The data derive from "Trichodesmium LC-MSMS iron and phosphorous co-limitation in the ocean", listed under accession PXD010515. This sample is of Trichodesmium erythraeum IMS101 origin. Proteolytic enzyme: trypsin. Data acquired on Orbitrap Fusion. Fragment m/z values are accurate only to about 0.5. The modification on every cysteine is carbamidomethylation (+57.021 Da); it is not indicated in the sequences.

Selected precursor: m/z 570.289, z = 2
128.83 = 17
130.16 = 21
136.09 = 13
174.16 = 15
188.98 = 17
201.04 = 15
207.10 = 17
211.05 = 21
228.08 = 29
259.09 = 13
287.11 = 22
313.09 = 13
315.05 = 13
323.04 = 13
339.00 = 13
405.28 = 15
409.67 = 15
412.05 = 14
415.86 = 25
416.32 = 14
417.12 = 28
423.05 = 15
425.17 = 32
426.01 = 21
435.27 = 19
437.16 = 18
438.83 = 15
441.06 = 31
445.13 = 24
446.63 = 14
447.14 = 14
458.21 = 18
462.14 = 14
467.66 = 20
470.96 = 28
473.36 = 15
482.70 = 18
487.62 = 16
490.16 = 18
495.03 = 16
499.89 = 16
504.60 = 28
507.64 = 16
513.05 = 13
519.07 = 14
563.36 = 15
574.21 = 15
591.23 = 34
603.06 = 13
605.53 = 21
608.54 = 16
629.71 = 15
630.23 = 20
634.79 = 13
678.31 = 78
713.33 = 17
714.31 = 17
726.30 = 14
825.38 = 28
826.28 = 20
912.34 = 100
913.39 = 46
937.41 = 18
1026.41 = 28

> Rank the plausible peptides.
LNSFSSEVTR
Confidence: confident

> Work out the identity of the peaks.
{"b2-NH3+": 211.05, "b2+": 228.08, "y2-NH3+": 259.09, "a3+": 287.11, "b3+": 315.05, "b4-NH3+": 445.13, "b4+": 462.14, "y5-NH3+": 574.21, "y5+": 591.23, "y6+": 678.31, "y7+": 825.38, "y8+": 912.34, "y8+ isotope": 913.39, "a9+": 937.41, "y9+": 1026.41}

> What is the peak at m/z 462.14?
m/z: 462.14 | Ion: b4+ | Description: the first 4 residues (LNSF), charge 1+

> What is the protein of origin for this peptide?
Methyl-accepting chemotaxis sensory transducer (Tery_4229, Q10WZ4), residues 191 to 200.

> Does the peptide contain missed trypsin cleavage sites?
No site was missed.

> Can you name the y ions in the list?
y5, y6, y7, y8 and y9.